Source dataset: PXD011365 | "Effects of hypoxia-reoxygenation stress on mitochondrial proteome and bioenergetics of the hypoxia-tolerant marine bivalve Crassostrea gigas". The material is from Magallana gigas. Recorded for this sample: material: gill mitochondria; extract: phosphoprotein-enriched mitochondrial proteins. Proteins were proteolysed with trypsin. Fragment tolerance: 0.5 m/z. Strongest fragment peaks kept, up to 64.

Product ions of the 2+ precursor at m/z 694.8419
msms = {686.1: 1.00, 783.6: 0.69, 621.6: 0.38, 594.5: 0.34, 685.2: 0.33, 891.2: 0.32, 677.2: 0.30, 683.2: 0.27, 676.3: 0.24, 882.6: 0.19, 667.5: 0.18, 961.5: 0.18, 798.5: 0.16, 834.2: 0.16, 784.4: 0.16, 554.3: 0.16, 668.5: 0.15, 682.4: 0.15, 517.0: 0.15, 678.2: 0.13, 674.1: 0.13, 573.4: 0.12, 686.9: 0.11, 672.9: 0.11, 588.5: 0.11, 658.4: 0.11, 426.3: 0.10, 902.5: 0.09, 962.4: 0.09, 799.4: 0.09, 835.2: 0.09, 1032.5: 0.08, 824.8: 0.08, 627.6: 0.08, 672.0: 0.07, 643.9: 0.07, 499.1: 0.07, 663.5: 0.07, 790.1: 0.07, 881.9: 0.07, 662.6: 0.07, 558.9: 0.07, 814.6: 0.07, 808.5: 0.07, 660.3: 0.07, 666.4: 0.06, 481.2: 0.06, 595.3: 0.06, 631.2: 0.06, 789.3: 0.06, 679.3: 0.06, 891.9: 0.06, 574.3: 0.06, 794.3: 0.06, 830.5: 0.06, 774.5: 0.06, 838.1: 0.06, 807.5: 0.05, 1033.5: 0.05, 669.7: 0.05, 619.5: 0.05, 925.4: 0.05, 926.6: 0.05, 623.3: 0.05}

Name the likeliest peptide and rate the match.
  ENLAYMIQHNR, probability 0.99

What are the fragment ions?
y3	426.3
y8++	517.0
y4	554.3
y9++ or b5-H2O	573.4
y5	667.5
p-H2O++	686.1
y6	798.5
y6 13C	799.4
y7	961.5
y7 13C	962.4
y8	1032.5
y8 13C	1033.5

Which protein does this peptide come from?
Lon protease homolog, mitochondrial (CGI_10025364, K1REJ2), residues 435 to 445; number of other genes with the same peptide: 3.

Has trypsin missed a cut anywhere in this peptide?
No missed cleavages.

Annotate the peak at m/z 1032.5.
Peak at m/z 1032.5, assigned y8: the last 8 residues (AYMIQHNR), charge 1+.

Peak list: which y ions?
y3, y4, y5, y6, y7 and y8.